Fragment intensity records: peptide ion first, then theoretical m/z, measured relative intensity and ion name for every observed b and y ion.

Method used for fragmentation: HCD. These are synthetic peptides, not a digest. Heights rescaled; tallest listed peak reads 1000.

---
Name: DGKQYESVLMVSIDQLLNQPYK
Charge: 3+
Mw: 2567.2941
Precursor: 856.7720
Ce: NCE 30
x: [407.2289,762.4145,1118.5841,649.3304,1020.4996,1318.7002,907.4156,875.4985,147.1128,1151.5402,510.7535,1003.5571,1231.6681,310.1761,721.3151,576.2737,1250.6085,535.2875,454.2114,808.3472,404.6772,669.3239,301.1506,429.2092]
intensity: [1000,567,517,484,462,355,355,336,267,262,239,209,190,164,153,148,120,117,104,83,70,68,66,64]
annotation: ["y3","y6","y9","y5","b9","y11","b8","y7","y1","b10","b9++","y8","y10","y2","b6","b10++","b11","y4","b8++","b7","b7++","b12++","b3","b4"]

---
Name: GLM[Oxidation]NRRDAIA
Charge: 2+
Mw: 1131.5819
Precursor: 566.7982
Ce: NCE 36
x: [430.2138,171.1128,408.2278,545.3042,465.7323,203.1390,522.2744,351.2063,372.7003]
intensity: [1000,645,546,413,401,393,226,164,134]
annotation: ["b7++","b2","y7++","y5","b8++","y2","b9++","y6++","b6++"]

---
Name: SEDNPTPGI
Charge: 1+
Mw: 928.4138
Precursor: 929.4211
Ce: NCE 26
x: [644.2522,286.1761,484.2766,446.1518,543.2045,598.3195,798.3264,741.3050,217.0819,713.3464,332.1089,387.2238]
intensity: [1000,461,399,234,84,51,49,24,22,20,20,11]
annotation: ["b6","y3","y5","b4","b5","y6","b8","b7","b2","y7","b3","y4"]

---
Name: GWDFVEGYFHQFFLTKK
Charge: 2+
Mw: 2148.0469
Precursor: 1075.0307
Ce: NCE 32
x: [359.1350,1544.7897,1415.7471,244.1080,1195.6622,275.2078,1048.5939,506.2034,911.5349,895.9669,783.4763,376.2554,772.8984,822.4327,1643.8580,147.1128,489.3395,605.2719,636.4079,708.3771,1905.9534,1358.7256]
intensity: [1000,504,495,345,284,243,236,199,189,187,177,174,141,139,132,123,119,117,106,91,78,76]
annotation: ["b3","y12","y11","b2","y9","y2","y8","b4","y7","y14++","y6","y3","y12++","y13++","y13","y1","y4","b5","y5","y11++","y15","y10"]

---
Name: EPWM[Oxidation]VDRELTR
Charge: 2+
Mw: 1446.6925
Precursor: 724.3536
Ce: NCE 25
x: [659.8323,674.3944,611.3058,175.1190,389.2507,774.3127,1273.5881,1059.4564,337.7008,518.2933,276.1666]
intensity: [1000,174,148,108,73,72,41,29,21,18,16]
annotation: ["y10++","y5","y9++","y1","y3","b6","b10","b8","y5++","y4","y2"]

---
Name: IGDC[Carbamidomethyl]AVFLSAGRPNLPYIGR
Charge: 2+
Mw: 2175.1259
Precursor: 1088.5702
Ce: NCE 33
x: [946.0040,929.5203,175.1190,605.3406,1247.6201,1003.5175,763.3444,517.2075,232.1404,616.2759,345.2245]
intensity: [1000,277,162,157,126,87,51,42,38,32,29]
annotation: ["y17++","y8","y1","y5","b12","y18++","b7","b5","y2","b6","y3"]

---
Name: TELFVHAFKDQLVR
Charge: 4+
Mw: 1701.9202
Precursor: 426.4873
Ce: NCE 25
x: [491.6173,557.3118,680.3802,606.8460,453.9226,231.0975,488.7823,371.8770,404.8998,534.6315,630.3569,453.2638,387.2714,515.3300,379.7296,976.5574,905.5203,274.1874,758.4519,175.1190,344.1816,590.3184]
intensity: [1000,404,299,285,249,217,195,170,158,122,89,58,55,48,41,40,38,34,31,26,13,10]
annotation: ["y12+++","y9++","y11++","y10++","y11+++","b2","y8++","y9+++","y10+++","y13+++","y5","y7++","y3","y4","y6++","y8","y7","y2","y6","y1","b3","b5"]

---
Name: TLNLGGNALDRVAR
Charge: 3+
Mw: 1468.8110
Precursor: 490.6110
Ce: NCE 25
x: [628.3469,514.7834,571.3254,215.1390,501.3256,329.1819,486.2727,684.8890,175.1190,729.4366,442.2660,251.1664,365.2219,457.7620,400.7405,345.2245,499.2875,308.6799,246.1561,563.3042,616.3525]
intensity: [1000,419,207,126,69,67,47,19,16,15,12,10,6,5,4,2,1,1,1,1,1]
annotation: ["y12++","y10++","y11++","b2","y4","b3","y9++","y13++","y1","y6","b4","y4++","y6++","y8++","y7++","y3","b5","y5++","y2","b11++","y5"]

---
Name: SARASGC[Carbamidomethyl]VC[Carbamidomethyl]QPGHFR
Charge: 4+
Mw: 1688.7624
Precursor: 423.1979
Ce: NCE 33
x: [613.3205,530.2681,690.2988,175.1190,516.2678,307.1639,451.2085,322.1874,741.3791,473.2467,901.4097,459.2463,159.0764,315.1775,500.7427,230.1268,265.6377,345.6530,386.2146,789.3672,158.0924]
intensity: [1000,264,246,136,128,127,107,93,93,85,79,71,64,57,53,40,30,30,28,27,24]
annotation: ["y5","b6","b7","y1","y4","y5++","y7++","y2","y6","b5","y7","y3","b2","b3","y8++","y3++","b6++","b7++","b4","b8","b3++"]

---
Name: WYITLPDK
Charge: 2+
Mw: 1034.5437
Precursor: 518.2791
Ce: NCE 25
x: [686.4083,359.1925,350.1499,573.3243,849.4716,472.2766,463.2340,147.1128,262.1397,564.2817,677.3657,343.7078,425.2395,287.1658,774.4185]
intensity: [1000,489,456,390,335,98,51,44,22,19,9,7,6,1,1]
annotation: ["y6","y3","b2","y5","y7","y4","b3","y1","y2","b4","b5","y6++","y7++","y5++","b6"]

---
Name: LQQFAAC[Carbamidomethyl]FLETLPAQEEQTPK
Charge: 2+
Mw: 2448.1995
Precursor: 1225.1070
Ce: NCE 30
x: [1027.5055,1241.6372,1370.6798,370.2085,242.1499,1140.5895,244.1656,1483.7639,731.3570,659.3511,1630.8323,517.2769,1790.8629,588.3140,602.3144,345.2133,473.2718,966.4502,819.3818,859.4156,1079.5343,1861.9000,930.4527,1208.5769,1932.9371,931.4537,1309.6245,147.1128]
intensity: [1000,239,233,222,212,201,163,141,103,93,92,91,88,86,80,76,60,60,59,52,47,45,30,28,24,19,16,9]
annotation: ["y9","y11","y12","b3","b2","y10","y2","y13","y6","b6","y14","b4","y15","b5","y5","y3","y4","b8","b7","y7","b9","y16","y8","b10","y17","y16++","b11","y1"]

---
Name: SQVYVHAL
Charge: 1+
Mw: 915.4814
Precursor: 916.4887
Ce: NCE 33
x: [340.1979,315.1663,216.0979,478.2296,714.3569,785.3940,577.2980,439.2664,602.3297,701.3981]
intensity: [1000,812,508,455,392,299,226,178,118,42]
annotation: ["y3","b3","b2","b4","b6","b7","b5","y4","y5","y6"]

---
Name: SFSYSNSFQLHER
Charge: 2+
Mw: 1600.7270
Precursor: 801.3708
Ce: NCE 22
x: [684.3206,1117.5385,640.8046,1367.6339,441.2205,916.4636,1030.5065,829.4315,554.3045,235.1077,322.1397,304.1616,682.3631,1280.6018,1298.5801,559.2729,175.1190,1161.5211,1427.6227,1048.4370]
intensity: [1000,485,383,344,318,317,255,243,231,201,175,172,169,94,94,87,76,75,73,65]
annotation: ["y11++","y9","y10++","y11","y3","y7","y8","y6","y4","b2","b3","y2","y5","y10","b11","y9++","y1","b10","b12","b9"]